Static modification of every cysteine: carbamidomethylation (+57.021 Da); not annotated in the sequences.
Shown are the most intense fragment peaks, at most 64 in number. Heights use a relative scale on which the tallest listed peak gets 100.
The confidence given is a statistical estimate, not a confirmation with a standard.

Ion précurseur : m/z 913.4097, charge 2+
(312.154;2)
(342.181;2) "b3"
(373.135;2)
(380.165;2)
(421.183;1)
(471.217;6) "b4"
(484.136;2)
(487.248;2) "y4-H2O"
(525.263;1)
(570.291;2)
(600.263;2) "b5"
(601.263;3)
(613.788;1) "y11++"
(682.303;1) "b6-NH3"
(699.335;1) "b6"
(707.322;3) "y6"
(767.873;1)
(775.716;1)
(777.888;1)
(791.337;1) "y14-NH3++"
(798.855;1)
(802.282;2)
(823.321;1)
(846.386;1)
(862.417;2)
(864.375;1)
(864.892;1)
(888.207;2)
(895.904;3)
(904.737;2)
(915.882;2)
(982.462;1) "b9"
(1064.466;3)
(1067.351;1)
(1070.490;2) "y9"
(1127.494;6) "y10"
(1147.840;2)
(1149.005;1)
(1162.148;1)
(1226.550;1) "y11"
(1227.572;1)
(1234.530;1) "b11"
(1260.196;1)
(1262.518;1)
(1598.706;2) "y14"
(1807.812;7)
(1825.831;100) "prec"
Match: VQNEEVGPEHDSQETK
Estimated confidence: 99%
Precursor mass error: -4.2 ppm
Backbone bonds with an ion: 9 of 15
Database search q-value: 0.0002
Source protein: CapZ-interacting protein (RCSD1, Q6JBY9)
Neutral mass: 1824.805 Da

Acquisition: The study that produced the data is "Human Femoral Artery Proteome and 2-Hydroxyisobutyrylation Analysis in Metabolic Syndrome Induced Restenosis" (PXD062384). The sample was obtained from Homo sapiens. The enzyme used for digestion was trypsin. Acquired on timsTOF Pro. The software merged each recognised isotope cluster into one peak at charge 1.